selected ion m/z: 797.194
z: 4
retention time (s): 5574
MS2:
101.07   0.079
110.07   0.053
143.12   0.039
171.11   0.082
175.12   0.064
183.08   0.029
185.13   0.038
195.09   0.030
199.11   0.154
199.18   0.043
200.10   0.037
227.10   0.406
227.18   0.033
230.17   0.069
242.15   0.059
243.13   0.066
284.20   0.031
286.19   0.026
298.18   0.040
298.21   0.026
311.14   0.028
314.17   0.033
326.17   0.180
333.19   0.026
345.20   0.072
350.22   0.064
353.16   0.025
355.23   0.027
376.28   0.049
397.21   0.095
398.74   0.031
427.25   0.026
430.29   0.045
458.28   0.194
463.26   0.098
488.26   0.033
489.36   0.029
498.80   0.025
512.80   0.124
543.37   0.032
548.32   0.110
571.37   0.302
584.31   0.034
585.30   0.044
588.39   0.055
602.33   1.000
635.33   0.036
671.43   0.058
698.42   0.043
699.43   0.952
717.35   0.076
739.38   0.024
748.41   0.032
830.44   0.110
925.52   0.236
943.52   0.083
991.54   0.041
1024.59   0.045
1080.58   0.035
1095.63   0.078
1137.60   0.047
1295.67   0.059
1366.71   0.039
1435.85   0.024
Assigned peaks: y1 +R 175.12 | y3 +SA 333.19 | y6 +PAT 602.33 | y7 +D 717.35 | y8 +I 830.44 | y9 +I 943.52 | y10 +H 1080.58 | y11 +G 1137.60 | y13 +GT 1295.67 | y14 +A 1366.71 | b1 +(+229.16)-D 345.20 | b2 +L 458.28 | b3 +L 571.37 | b4 +Q 699.43 | b6 +PE 925.52 | b7 +V 1024.59 | b8 +A 1095.63 | y6-H2O 584.31 | y6-NH3 585.30 | y9-H2O(2+) 463.26 | y15-NH3(2+) 739.38 | a2 430.29 | a3 543.37 | a4 671.43 | int. VA-CO 143.12 | int. VA 171.11 | int. AL 185.13 | int. GH 195.09 | int. PE-CO 199.11 | int. LL-CO 199.18 | int. AQ 200.10 | int. PE 227.10 | int. LL 227.18 | int. LQ 242.15 | int. LE 243.13 | int. VAL 284.20 | int. ALL 298.21 | int. LEA 314.17 | int. PEV 326.17 | int. GTGH 353.16 | int. LLQ 355.23 | int. PEVA 397.21 | int. ALLE 427.25 | imm. Q 101.07 | imm. H 110.07 | tag ion 230.17
Best hit: (+229.16)-DLLQPEVAVALLEAQAGTGHIIDPATSAR - very high
Modified residues: a TMT 6/10/11-plex tag on the N-terminus | Formula: C137[13C]4H234N37[15N]O45 | Calculated monoisotopic mass: 3184.7295 Da | Matched intensity: 87% | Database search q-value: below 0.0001 | Protein: Plectin (Plec, Q9QXS1) | Neutral mass: 3184.747 Da | Order not fixed by the main ion series: P5-E6, V9-Q15, G17-T18, P24-T26, S27-A28

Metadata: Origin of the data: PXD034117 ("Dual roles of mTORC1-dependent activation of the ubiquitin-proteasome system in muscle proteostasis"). The sample was taken from Mus musculus. Sample details: material: skeletal muscle. Cleaved with trypsin. Source instrument: Q Exactive HF.